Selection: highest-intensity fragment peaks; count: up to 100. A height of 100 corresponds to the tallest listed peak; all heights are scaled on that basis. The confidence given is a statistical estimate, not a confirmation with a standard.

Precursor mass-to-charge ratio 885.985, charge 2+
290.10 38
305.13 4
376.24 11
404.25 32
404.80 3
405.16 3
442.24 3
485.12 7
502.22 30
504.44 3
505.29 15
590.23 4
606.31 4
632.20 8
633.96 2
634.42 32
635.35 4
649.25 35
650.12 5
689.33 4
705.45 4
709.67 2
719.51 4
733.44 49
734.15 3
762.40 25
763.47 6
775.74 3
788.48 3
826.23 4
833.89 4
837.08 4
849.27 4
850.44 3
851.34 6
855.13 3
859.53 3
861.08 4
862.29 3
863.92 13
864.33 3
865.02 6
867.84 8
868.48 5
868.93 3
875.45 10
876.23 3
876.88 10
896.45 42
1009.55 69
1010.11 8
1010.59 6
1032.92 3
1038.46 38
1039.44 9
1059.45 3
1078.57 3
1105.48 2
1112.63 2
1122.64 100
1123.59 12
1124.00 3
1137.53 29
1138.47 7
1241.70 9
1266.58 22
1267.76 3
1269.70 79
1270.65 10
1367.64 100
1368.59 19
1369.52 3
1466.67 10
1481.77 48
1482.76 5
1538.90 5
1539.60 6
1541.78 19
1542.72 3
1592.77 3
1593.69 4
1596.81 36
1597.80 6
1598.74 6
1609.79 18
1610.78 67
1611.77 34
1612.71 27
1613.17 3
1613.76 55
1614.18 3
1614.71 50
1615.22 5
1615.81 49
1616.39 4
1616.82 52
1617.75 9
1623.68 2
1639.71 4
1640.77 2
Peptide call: (+304.21)-VTEVYILFPDDR
Conf.: 99%
PTMs: a TMTpro tag on the N-terminus
Chemical formula: C76[13C]7H128N16[15N]2O24
Matched intensity: 63%
Bonds covered: 11 of 11
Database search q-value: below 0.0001
Measured neutral mass: 1769.955 Da
Order not shown by the fragments: none
Labelled peaks: 1122.64 (b7), 1367.64 (y11), 1269.70 (b8), 1009.55 (b6), 733.44 (b4), 1481.77 (b10), 896.45 (b5), 1038.46 (y8), 290.10 (y2), 1596.81 (b11), 649.25 (y5), 634.42 (b3), 404.25 (b1), 502.22 (y4), 1137.53 (y9), 762.40 (y6), 1266.58 (y10), 1368.59 (y11 isotope), 505.29 (b2), 1123.59 (b7 isotope), 376.24 (a1), 1270.65 (b8 isotope), 875.45 (y7), 876.88 (parent-H2O(2+)), 1039.44 (y8 isotope), 1241.70 (a8), 632.20 (y5-NH3), 1138.47 (y9 isotope), 485.12 (y4-NH3), 763.47 (y6 isotope), 1597.80 (b11 isotope), 650.12 (y5 isotope), 868.48 (a5), 1482.76 (b10 isotope), 705.45 (a4), 635.35 (b3 isotope), 606.31 (a3), 405.16 (y3), 1267.76 (y10 isotope), 633.96 (y10(2+))

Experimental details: Organism(s): Streptomyces formicae. The sample: material: whole-cell biomass; medium: SFM agar; time: 5 days growth. Proteolytic enzyme: trypsin. Fragmentation by CID; spectra measured on Orbitrap Eclipse. Fragment masses are of low resolution, good to about 0.5 m/z.